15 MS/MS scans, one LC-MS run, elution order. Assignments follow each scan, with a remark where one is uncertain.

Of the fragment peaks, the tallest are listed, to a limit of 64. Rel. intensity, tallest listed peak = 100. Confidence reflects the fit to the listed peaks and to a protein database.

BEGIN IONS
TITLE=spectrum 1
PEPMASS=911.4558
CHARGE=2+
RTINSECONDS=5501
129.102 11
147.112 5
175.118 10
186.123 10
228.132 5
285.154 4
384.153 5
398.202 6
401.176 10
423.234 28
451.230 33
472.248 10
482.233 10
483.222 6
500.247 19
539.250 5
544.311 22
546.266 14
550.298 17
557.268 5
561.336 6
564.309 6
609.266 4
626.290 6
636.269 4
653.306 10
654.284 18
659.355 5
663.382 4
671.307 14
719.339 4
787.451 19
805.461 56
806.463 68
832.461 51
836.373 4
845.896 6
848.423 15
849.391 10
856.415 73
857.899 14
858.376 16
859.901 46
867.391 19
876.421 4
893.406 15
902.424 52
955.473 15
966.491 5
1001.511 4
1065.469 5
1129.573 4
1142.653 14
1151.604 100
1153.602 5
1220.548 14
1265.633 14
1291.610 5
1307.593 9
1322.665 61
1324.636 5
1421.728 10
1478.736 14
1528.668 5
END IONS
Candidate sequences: unknown

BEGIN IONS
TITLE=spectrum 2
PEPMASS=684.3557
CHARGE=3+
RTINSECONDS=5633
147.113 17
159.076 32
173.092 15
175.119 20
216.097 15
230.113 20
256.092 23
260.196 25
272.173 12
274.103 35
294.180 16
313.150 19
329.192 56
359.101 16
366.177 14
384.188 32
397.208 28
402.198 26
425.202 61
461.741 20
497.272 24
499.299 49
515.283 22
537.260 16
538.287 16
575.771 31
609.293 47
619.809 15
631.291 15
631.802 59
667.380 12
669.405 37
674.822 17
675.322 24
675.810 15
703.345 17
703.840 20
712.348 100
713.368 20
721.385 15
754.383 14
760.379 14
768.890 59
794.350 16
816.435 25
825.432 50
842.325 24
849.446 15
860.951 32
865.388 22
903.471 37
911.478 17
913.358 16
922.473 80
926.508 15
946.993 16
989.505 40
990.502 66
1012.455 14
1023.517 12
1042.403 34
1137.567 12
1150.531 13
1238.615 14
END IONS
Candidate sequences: unidentified

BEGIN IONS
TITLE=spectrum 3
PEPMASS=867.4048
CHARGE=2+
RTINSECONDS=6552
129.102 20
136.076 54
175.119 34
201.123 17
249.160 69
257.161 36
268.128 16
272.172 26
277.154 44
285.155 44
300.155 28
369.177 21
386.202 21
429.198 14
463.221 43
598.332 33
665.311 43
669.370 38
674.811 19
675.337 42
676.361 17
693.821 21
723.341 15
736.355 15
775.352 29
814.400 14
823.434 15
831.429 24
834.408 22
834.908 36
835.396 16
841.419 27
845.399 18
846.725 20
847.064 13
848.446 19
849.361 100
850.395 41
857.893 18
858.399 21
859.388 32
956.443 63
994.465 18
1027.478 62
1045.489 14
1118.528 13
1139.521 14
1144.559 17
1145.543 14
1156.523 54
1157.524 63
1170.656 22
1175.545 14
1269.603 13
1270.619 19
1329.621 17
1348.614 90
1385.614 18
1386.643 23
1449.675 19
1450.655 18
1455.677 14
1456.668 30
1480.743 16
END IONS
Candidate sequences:
#1 [+57.0215]-NLTPEQEAAFQSEGR, 35%
Assignments:
* 175.119 = y1
* 723.341 = y6
* 994.465 = y9
* 1348.614 = y12
* 674.811 = y12(2+)
* 1449.675 = y13
* 285.155 = b2
* 386.202 = b3
* 268.128 = b2-NH3
* 369.177 = b3-NH3
* 257.161 = a2
* 858.399 = prec-H2O(2+)

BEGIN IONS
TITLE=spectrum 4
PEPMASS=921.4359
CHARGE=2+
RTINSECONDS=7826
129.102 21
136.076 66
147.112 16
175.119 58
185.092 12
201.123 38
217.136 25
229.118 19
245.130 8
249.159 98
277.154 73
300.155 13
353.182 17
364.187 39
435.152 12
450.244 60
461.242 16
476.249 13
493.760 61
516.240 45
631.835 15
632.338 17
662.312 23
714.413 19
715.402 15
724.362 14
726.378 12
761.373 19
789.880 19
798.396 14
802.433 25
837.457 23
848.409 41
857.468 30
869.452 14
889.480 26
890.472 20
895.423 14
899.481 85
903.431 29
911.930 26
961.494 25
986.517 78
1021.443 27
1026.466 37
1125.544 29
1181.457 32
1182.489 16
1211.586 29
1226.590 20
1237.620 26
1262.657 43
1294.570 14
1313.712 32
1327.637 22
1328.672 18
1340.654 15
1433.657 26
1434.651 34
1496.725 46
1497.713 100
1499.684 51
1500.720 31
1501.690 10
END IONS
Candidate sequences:
#1 DIANTTTVM[+31.9898]HPIPEDR, 55%
Assignments:
* 175.119 = y1
* 516.240 = y4
* 726.378 = y6
* 1026.466 = y8
* 1125.544 = y9
* 1226.590 = y10
* 1327.637 = y11
* 229.118 = b2
* 300.155 = b3
* 798.396 = b8-H2O
* 201.123 = a2

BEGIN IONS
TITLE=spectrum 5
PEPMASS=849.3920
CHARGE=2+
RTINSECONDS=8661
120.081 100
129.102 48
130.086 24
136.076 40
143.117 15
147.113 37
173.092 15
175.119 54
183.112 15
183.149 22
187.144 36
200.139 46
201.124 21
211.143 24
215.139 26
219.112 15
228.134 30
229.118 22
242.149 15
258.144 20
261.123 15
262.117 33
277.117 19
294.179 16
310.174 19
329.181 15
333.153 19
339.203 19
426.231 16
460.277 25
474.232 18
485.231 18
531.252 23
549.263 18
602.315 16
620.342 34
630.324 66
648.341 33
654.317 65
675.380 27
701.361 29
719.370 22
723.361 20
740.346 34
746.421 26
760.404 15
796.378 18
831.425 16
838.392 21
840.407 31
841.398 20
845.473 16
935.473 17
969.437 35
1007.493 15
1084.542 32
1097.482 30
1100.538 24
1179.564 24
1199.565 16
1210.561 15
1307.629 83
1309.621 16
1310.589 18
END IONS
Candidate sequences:
#1 GGFEPIQMN[+0.9840]GQEVYK, 98%
Assignments:
* 147.113 = y1
* 310.174 = y2
* 723.361 = y6
* 838.392 = y7
* 969.437 = y8
* 1097.482 = y9
* 1210.561 = y10
* 1307.629 = y11
* 654.317 = y11(2+)
* 262.117 = b3
* 129.102 = y1-H2O
* 130.086 = y1-NH3
* 648.341 = y5-H2O
* 339.203 = PIQ internal
* 120.081 = imm(F)
* 136.076 = imm(Y)

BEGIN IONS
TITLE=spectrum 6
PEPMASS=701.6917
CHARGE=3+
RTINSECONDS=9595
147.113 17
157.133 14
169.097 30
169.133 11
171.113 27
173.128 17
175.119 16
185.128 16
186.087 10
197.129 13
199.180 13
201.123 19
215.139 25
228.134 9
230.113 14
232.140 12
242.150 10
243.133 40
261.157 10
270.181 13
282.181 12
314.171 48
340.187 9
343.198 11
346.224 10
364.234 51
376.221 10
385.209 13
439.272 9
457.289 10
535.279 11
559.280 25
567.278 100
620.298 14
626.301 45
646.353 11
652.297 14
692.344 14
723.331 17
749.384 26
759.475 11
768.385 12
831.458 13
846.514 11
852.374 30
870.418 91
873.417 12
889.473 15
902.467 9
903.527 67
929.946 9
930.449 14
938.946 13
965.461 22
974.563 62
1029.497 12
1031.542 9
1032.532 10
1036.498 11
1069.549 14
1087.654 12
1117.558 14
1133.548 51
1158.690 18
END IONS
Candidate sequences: none found

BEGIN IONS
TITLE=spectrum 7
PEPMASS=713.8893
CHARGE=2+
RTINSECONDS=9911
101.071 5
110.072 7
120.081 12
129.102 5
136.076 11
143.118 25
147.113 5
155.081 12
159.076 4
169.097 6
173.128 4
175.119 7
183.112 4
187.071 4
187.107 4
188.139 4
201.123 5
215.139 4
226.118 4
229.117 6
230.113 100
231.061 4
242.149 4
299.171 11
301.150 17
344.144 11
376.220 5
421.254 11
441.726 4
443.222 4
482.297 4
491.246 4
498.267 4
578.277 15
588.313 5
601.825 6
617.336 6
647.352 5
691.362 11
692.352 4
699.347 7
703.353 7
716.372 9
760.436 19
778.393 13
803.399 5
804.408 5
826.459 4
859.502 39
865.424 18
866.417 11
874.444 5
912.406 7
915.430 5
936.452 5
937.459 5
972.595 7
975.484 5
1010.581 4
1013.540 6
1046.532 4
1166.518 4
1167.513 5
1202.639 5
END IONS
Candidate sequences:
#1 QLFAQQPSLIAPGG, 65%
Assignments:
* 230.113 = y3
* 301.150 = y4
* 242.149 = b2
* 588.313 = b5
* 716.372 = b6
* 1013.540 = b9
* 699.347 = b6-NH3
* 101.071 = a1
* 226.118 = APG internal
* 482.297 = PSLIA internal
* 120.081 = imm(F)

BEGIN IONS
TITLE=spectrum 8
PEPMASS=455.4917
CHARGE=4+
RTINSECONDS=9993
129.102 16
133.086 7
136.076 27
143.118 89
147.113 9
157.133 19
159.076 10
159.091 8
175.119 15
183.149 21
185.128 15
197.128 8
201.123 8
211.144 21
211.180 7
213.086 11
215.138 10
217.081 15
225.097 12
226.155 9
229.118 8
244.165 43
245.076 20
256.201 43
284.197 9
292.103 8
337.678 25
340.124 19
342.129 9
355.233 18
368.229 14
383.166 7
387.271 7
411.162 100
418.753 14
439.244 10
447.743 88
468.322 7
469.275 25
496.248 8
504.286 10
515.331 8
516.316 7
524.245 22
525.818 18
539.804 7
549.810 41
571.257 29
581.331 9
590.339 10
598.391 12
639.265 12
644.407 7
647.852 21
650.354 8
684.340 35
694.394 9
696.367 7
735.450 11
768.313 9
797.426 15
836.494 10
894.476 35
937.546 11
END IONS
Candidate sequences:
#1 HSDAIDELTTHLQLPK selected as M+1, 99%
Assignments:
* 147.113 = y1
* 244.165 = y2
* 598.391 = y5
* 735.450 = y6
* 368.229 = y6(2+)
* 836.494 = y7
* 418.753 = y7(2+)
* 937.546 = y8
* 469.275 = y8(2+)
* 525.818 = y9(2+)
* 590.339 = y10(2+)
* 647.852 = y11(2+)
* 797.426 = y14(2+)
* 225.097 = b2
* 340.124 = b3
* 411.162 = b4
* 524.245 = b5
* 639.265 = b6
* 768.313 = b7
* 129.102 = y1-H2O
* 226.155 = y2-H2O
* 581.331 = y10-H2O(2+)
* 383.166 = a4
* 496.248 = a5
* 355.233 = LQL internal

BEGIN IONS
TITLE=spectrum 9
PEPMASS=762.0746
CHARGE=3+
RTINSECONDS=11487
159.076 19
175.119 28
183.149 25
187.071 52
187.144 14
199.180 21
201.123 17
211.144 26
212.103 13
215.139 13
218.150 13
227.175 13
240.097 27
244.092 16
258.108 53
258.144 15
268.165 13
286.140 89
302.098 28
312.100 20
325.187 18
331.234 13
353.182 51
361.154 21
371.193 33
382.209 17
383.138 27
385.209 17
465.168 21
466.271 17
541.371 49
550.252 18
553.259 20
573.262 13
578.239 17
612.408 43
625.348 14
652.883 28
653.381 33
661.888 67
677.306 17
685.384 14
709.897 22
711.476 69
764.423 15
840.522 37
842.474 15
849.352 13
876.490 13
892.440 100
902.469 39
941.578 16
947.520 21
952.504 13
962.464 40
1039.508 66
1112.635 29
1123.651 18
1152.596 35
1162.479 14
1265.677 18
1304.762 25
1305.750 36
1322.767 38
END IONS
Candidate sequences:
#1 GEVVGEDYLPLGNTEVAPIIAK, 99%
Assignments:
* 218.150 = y2
* 331.234 = y3
* 541.371 = y5
* 612.408 = y6
* 711.476 = y7
* 840.522 = y8
* 1112.635 = y11
* 1322.767 = y13
* 661.888 = y13(2+)
* 187.071 = b2
* 286.140 = b3
* 385.209 = b4
* 201.123 = y2-NH3
* 1304.762 = y13-H2O
* 1305.750 = y13-NH3
* 652.883 = y13-H2O(2+)
* 553.259 = b6-H2O
* 159.076 = a2
* 258.144 = a3
* 183.149 = LP-CO internal
* 199.180 = II-CO internal
* 211.144 = LP internal
* 227.175 = II internal
* 268.165 = PLG internal
* 302.098 = GED internal
* 382.209 = PLGN internal
* 653.381 = y13-H2O(2+) iso1

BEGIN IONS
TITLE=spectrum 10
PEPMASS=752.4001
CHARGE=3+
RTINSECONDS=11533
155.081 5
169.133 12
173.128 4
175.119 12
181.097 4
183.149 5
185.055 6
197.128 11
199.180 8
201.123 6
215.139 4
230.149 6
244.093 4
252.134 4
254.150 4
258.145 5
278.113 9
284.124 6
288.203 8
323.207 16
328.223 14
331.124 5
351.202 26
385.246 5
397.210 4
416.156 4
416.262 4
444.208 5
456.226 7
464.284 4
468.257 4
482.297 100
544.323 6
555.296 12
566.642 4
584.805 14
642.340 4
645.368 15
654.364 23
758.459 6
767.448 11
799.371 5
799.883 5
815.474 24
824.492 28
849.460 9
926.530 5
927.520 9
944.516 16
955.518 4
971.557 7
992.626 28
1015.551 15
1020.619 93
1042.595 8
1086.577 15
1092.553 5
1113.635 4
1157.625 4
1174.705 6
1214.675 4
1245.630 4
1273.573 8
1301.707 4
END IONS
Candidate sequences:
#1 PVC[+57.0215]VVVLSDQAAAEGLTQQLR selected as M+1, 99%
Assignments:
* 175.119 = y1
* 288.203 = y2
* 416.262 = y3
* 544.323 = y4
* 645.368 = y5
* 758.459 = y6
* 815.474 = y7
* 944.516 = y8
* 1015.551 = y9
* 1157.625 = y11
* 197.128 = b2
* 456.226 = b4
* 555.296 = b5
* 654.364 = b6
* 767.448 = b7
* 169.133 = a2
* 331.124 = SDQ internal
* 444.208 = LSDQ internal

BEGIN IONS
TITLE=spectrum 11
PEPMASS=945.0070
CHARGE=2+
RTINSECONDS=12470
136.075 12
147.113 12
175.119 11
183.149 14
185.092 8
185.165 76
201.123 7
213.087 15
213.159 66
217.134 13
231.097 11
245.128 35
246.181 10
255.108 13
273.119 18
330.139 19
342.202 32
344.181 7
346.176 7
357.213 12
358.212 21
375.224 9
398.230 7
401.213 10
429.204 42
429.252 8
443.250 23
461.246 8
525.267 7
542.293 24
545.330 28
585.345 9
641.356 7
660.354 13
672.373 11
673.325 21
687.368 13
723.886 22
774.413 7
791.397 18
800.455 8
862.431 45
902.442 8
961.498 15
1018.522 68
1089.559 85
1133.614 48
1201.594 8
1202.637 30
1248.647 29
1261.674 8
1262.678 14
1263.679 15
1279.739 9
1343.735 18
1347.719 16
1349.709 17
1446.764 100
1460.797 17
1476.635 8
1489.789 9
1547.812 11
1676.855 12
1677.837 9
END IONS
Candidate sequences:
#1 [+57.0215]-NTGVLVDPSTLFDVQVK, 65%
Assignments:
* 147.113 = y1
* 246.181 = y2
* 1133.614 = y10
* 1248.647 = y11
* 1347.719 = y12
* 1460.797 = y13
* 273.119 = b2
* 330.139 = b3
* 429.204 = b4
* 542.293 = b5
* 641.356 = b6
* 357.213 = y3-NH3
* 255.108 = b2-H2O
* 525.267 = b5-NH3
* 245.128 = a2
* 401.213 = a4

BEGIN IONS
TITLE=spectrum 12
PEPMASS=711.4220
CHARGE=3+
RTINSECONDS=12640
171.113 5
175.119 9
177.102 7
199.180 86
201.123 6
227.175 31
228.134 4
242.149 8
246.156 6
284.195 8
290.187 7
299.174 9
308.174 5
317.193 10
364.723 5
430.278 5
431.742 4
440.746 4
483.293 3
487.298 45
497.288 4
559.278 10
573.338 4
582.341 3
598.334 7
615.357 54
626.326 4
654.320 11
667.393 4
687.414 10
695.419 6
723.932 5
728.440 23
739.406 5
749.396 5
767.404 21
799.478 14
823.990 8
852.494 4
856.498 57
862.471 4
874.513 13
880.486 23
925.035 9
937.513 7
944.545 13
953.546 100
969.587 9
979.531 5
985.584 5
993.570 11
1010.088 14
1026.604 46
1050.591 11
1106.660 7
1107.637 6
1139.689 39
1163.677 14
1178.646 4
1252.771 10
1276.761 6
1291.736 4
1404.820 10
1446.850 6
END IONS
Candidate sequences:
#1 LLGTTSLGHIIGIGAIQGLAAR, 99%
Assignments:
* 175.119 = y1
* 246.156 = y2
* 317.193 = y3
* 430.278 = y4
* 487.298 = y5
* 615.357 = y6
* 728.440 = y7
* 364.723 = y7(2+)
* 799.478 = y8
* 856.498 = y9
* 969.587 = y10
* 1026.604 = y11
* 1139.689 = y12
* 1252.771 = y13
* 695.419 = y14(2+)
* 1446.850 = y15
* 723.932 = y15(2+)
* 823.990 = y17(2+)
* 874.513 = y18(2+)
* 925.035 = y19(2+)
* 953.546 = y20(2+)
* 1010.088 = y21(2+)
* 227.175 = b2
* 284.195 = b3
* 880.486 = b9
* 440.746 = b9(2+)
* 993.570 = b10
* 497.288 = b10(2+)
* 1106.660 = b11
* 1163.677 = b12
* 582.341 = b12(2+)
* 1276.761 = b13
* 667.393 = b14(2+)
* 1404.820 = b15
* 598.334 = y6-NH3
* 944.545 = y20-H2O(2+)
* 862.471 = b9-H2O
* 431.742 = b9-H2O(2+)
* 573.338 = b12-H2O(2+)
* 199.180 = a2
* 852.494 = a9
* 171.113 = LG internal
* 201.123 = SL internal
* 228.134 = GIG internal
* 242.149 = IQ internal

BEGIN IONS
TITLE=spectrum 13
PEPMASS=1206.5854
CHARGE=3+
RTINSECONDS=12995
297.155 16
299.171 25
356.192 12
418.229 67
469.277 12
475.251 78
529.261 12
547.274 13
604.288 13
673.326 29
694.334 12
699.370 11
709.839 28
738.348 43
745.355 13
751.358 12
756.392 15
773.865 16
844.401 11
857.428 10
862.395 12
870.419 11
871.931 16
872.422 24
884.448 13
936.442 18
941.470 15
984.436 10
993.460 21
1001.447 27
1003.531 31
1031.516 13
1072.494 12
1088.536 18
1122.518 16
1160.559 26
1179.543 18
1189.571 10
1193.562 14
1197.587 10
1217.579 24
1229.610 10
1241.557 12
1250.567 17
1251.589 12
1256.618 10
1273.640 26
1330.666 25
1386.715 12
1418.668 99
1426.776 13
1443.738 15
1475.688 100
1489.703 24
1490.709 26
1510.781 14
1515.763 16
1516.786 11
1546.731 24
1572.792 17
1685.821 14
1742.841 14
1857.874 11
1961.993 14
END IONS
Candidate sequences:
#1 [+57.0215]-IGQITADGQFEILESTDGPVAPQAWNQFEPSSK, 40%
#2 IGQITADGQFEILE[+57.0215]STDGPVAPQAWNQFEPSSK, 25%
Assignments for the leading candidate:
* 418.229 = y4
* 547.274 = y5
* 694.334 = y6
* 936.442 = y8
* 1122.518 = y9
* 1193.562 = y10
* 1418.668 = y12
* 709.839 = y12(2+)
* 1489.703 = y13
* 745.355 = y13(2+)
* 1685.821 = y15
* 1742.841 = y16
* 871.931 = y16(2+)
* 1857.874 = y17
* 356.192 = b3
* 469.277 = b4
* 756.392 = b7
* 941.470 = b9
* 1088.536 = b10
* 1217.579 = b11
* 1330.666 = b12
* 1443.738 = b13
* 1572.792 = b14
* 529.261 = y5-H2O
* 1256.618 = y23-H2O(2+)
* 297.155 = APQ internal
* 299.171 = GQI internal
* 1490.709 = y13 iso1

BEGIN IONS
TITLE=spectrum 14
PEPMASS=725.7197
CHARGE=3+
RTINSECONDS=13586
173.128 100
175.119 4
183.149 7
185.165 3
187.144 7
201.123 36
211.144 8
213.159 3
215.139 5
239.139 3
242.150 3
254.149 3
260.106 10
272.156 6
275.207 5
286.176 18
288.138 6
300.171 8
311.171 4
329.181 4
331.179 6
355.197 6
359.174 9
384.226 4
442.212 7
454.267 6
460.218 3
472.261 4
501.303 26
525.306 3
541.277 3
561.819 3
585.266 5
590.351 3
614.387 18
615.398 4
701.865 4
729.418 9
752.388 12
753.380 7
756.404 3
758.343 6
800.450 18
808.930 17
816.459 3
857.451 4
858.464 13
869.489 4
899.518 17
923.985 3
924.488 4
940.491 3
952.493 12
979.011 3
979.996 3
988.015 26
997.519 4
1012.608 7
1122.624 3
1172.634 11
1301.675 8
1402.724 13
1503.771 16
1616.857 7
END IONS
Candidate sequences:
#1 SIAGMVLTTEC[+57.0215]IVADLPEKK, 99%
Assignments:
* 275.207 = y2
* 501.303 = y4
* 614.387 = y5
* 729.418 = y6
* 800.450 = y7
* 899.518 = y8
* 1012.608 = y9
* 1172.634 = y10
* 1301.675 = y11
* 1402.724 = y12
* 701.865 = y12(2+)
* 1503.771 = y13
* 752.388 = y13(2+)
* 1616.857 = y14
* 808.930 = y14(2+)
* 858.464 = y15(2+)
* 923.985 = y16(2+)
* 952.493 = y17(2+)
* 988.015 = y18(2+)
* 201.123 = b2
* 329.181 = b4
* 460.218 = b5
* 242.150 = y4-H2O(2+)
* 979.011 = y18-H2O(2+)
* 254.149 = b3-H2O
* 311.171 = b4-H2O
* 442.212 = b5-H2O
* 541.277 = b6-H2O
* 173.128 = a2
* 183.149 = LP-CO internal
* 185.165 = VL-CO internal
* 187.144 = LT-CO internal
* 211.144 = LP internal
* 213.159 = VL internal
* 215.139 = LT internal
* 260.106 = AGM internal
* 288.138 = GMV internal
* 355.197 = PEK internal
* 359.174 = AGMV internal
* 924.488 = y16(2+) iso1

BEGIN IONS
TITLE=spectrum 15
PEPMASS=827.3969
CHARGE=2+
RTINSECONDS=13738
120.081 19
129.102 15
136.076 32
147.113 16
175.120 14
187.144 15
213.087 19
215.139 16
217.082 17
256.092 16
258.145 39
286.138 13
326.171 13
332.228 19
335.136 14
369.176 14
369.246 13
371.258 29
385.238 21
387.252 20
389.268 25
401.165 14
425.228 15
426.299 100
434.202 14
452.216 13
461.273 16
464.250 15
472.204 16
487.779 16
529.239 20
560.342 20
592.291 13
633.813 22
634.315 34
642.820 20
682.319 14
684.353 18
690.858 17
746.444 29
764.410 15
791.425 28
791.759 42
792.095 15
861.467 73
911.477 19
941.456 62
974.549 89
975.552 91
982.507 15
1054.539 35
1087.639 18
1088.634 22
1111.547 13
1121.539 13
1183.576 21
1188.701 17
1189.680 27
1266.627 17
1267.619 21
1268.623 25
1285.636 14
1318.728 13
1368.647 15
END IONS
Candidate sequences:
#1 [+57.0215]-DIDAAEAFFAGLSGGR, 30%
#2 D[+57.0215]IDAAEAFFAGLSGGR, 5%
Assignments for the leading candidate:
* 175.120 = y1
* 764.410 = y8
* 911.477 = y9
* 982.507 = y10
* 1111.547 = y11
* 1368.647 = y14
* 286.138 = b2
* 401.165 = b3
* 472.204 = b4
* 258.145 = a2
* 120.081 = imm(F)

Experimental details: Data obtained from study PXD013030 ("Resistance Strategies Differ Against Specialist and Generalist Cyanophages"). Experimental condition: organism: Synechococcus; treatment: cyanophage infection. The proteins were cleaved with trypsin. Mass spectrometer Q Exactive, fragmentation HCD.